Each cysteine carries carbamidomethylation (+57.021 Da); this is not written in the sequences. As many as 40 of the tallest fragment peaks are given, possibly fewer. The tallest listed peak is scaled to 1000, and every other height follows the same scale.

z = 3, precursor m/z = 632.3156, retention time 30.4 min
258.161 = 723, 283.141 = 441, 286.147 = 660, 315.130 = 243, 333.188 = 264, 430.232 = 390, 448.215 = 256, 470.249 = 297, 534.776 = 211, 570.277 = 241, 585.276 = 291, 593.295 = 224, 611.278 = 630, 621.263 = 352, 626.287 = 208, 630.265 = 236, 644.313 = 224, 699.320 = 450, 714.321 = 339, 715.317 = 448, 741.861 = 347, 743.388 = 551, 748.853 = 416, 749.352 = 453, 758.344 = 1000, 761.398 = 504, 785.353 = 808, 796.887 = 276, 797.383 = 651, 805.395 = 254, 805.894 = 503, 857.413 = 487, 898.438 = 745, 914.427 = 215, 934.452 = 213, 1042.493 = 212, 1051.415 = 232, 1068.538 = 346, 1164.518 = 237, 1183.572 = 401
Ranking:
* ADVIVFCGVHFMAETAK (prob. 90%)
PTMs: only the fixed ones; Elemental formula: C85H131N21O24S2; Explained intensity: 19%; Cleavages seen: 5 of 16; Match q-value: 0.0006; Observed mass: 1893.925 Da; Order not shown by the fragments: A1-I4, F6-C7, G8-V9, F11-K17
Peak identities:
797.383	y7
749.352	y13^2 13C
699.320	y12^2
748.853	y13^2
430.232	y4-18
796.887	y14-17^2
805.395	b7
934.452	y8

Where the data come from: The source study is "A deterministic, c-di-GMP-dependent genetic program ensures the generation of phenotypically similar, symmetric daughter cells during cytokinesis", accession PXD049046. Biological source: Myxococcus xanthus. Protease used: trypsin. The instrument was Orbitrap Exploris 480, and the fragmentation method was HCD.